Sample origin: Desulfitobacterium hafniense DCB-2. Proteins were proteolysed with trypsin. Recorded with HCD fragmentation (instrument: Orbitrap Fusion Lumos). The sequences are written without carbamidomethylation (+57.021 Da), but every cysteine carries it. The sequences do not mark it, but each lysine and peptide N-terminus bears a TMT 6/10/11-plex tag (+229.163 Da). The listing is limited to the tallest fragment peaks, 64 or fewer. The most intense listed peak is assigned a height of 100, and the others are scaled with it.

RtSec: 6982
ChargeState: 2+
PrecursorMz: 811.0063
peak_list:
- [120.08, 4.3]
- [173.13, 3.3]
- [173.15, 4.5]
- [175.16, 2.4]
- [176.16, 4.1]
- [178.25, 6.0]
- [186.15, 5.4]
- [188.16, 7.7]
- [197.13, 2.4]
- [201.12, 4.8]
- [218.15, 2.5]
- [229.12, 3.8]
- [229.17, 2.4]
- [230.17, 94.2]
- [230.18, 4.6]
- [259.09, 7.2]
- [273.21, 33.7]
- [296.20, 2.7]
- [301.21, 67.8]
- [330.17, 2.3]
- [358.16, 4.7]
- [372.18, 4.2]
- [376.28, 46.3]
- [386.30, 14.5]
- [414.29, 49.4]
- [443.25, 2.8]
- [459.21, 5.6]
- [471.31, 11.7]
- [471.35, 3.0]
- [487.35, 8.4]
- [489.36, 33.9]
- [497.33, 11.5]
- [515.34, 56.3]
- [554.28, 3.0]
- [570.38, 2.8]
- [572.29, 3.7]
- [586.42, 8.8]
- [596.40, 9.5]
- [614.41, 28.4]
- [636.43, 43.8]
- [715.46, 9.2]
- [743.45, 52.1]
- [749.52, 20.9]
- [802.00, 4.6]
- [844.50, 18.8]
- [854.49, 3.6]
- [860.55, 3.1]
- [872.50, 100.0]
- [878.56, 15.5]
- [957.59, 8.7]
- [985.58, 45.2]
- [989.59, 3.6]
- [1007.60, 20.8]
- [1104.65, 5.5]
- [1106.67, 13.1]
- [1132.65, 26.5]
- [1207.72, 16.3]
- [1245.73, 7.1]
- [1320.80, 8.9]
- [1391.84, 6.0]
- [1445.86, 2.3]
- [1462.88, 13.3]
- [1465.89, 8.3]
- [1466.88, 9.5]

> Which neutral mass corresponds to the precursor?
Subtract 1.00728 from the m/z and multiply the result by 2: 1619.998 Da.

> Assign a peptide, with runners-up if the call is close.
ALTVEEIFLK
ID confidence: confident

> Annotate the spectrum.
immonium F (120.08) | int TV-CO (173.13) | int TV (201.12) | int VE (229.12) | tag ion (230.17) | int EE (259.09) | a1 (273.21) | b1 (301.21) | int TVE (330.17) | int VEE (358.16) | int EEI (372.18) | y1 (376.28) | a2 (386.30) | b2 (414.29) | int LTVE (443.25) | int TVEE (459.21) | y2-H2O (471.35) | a3 (487.35) | y2 (489.36) | b3-H2O (497.33) | b3 (515.34) | a4 (586.42) | b4-H2O (596.40) | b4 (614.41) | y3 (636.43) | a5 (715.46) | b5 (743.45) | y4 (749.52) | prec-H2O^2+ (802.00) | a6 (844.50) | b6-H2O (854.49) | y5-H2O (860.55) | b6 (872.50) | y5 (878.56) | a7 (957.59) | b7 (985.58) | y6-H2O (989.59) | y6 (1007.60) | a8 (1104.65) | y7 (1106.67) | b8 (1132.65) | y8 (1207.72) | b9 (1245.73) | y9 (1320.80)

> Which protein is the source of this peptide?
Transposase (Dhaf_4711, B8FXV5), residues 201 to 210.

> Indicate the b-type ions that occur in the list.
b1, b2, b3, b4, b5, b6, b7, b8 and b9.